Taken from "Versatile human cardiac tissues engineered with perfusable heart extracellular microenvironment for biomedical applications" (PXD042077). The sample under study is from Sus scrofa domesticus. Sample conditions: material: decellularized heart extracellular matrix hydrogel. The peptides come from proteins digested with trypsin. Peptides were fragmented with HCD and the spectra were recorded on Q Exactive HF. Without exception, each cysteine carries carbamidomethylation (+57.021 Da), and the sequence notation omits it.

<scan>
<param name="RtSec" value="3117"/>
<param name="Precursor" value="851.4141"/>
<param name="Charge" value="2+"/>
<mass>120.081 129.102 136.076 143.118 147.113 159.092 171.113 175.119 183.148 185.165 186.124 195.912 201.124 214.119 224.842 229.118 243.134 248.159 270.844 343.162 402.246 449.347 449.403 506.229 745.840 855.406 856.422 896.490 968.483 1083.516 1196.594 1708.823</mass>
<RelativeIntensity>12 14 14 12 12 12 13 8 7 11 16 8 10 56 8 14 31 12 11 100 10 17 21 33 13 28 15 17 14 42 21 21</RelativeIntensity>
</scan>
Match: (carb)-GLEYLDLSFNQMTK
Probability correct: 0.85
Modified residues: carbamylation on the N-terminus
Elemental formula: C75H116N18O25S
Calculated mass: 1700.8080 Da
Matched intensity: 68%
Bond coverage: 8 of 13
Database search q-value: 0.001
Observed mass: 1700.814 Da
Marked peaks: 120.08 = imm F, 129.10 = y1-H2O, 136.08 = imm Y, 147.11 = y1, 186.12 = a2, 201.12 = internal LS, 214.12 = b2, 229.12 = internal LD, 243.13 = internal LE, 248.16 = y2, 343.16 = b3, 506.23 = b4, 855.41 = y7, 968.48 = y8, 1083.52 = y9, 1196.59 = y10